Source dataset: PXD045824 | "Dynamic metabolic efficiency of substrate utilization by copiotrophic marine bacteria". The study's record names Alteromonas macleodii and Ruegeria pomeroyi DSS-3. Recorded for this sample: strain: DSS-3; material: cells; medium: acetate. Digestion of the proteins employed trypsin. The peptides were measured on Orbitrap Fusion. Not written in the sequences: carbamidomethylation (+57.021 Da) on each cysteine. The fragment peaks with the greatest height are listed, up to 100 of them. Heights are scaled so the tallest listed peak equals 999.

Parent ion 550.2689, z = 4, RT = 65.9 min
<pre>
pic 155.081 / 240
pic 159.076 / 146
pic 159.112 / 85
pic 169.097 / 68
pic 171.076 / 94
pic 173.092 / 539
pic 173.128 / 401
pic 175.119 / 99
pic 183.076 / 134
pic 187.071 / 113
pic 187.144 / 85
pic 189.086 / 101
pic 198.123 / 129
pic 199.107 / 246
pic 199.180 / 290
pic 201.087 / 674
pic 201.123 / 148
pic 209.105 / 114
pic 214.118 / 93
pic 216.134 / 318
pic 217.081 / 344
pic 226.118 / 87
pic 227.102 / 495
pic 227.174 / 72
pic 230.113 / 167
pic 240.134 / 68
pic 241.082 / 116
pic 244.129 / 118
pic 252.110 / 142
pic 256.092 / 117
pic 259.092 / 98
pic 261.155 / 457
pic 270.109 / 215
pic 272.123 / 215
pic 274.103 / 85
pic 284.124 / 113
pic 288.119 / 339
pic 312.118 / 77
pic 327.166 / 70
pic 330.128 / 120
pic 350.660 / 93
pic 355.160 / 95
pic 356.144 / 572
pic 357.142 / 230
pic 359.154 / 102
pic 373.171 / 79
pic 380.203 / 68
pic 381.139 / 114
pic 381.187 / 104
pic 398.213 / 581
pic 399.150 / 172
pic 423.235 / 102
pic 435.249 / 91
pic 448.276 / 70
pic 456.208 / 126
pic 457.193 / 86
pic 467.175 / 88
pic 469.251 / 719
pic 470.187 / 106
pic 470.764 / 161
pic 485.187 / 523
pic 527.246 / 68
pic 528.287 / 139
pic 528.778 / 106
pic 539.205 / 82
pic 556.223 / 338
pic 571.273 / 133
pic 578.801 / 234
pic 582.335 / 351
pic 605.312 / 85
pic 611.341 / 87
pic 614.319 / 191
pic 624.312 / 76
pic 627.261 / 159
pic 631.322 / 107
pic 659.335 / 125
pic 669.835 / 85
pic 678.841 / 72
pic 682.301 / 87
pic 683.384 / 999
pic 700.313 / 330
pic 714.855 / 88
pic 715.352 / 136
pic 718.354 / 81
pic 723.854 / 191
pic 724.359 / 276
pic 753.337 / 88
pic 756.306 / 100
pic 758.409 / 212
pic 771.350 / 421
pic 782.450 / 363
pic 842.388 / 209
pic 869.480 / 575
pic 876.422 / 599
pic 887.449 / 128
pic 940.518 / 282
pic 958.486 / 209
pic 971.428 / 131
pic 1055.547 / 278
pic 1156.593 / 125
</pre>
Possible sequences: {"SKPEEEAAEATDASVTIAHNK": "near certain, 99%"}
Chemical formula: C91H148N26O37
Calculated monoisotopic mass: 2197.0499 Da
Precursor mass error: -1.5 ppm
Matched intensity: 74%
Cleavages seen: 16 of 20
Protein match: Probable cytosol aminopeptidase (pepA, Q5LQN5)
Residues: 139-159
Organism: Ruegeria pomeroyi
Annotation: internal-AT-H2O 155.081, internal-AS 159.076, internal-AT 173.092, internal-VT-CO 173.128, internal-EA-H2O 183.076, internal-DA 187.071, internal-TD-CO 189.086, b2-H2O 198.123, b2-NH3 199.107, internal-EA 201.087, internal-VT 201.123, internal-AH 209.105, b2 216.134, internal-TD 217.081, internal-PE 227.102, internal-EE-H2O 241.082, y2-NH3 244.129, internal-HN 252.110, internal-DAS-H2O 256.092, internal-EE 259.092, y2 261.155, internal-ATD-H2O 270.109, internal-EAA 272.123, internal-DAS 274.103, internal-ATD 288.119, internal-EEA-H2O 312.118, internal-EEA 330.128, b6++ 350.660, internal-PEE 356.144, internal-ATDA 359.154, internal-AEAT 373.171, y3-H2O 380.203, y3-NH3 381.187, y3 398.213, internal-TIAH 423.235, y8++ 435.249, y4 469.251, y9++ 470.764, internal-PEEE 485.187, internal-PEEEA 556.223, b5 571.273, y11++ 578.801, y5 582.335, y12-H2O++ 605.312, y12++ 614.319, internal-PEEEAA 627.261, y13-H2O++ 669.835, y13++ 678.841, b6-H2O 682.301, y6 683.384, b6 700.313, b7-H2O 753.337, b7 771.350, y7 782.450, b8 842.388, y8 869.480, y9 940.518, b9 971.428, y10 1055.547, y11 1156.593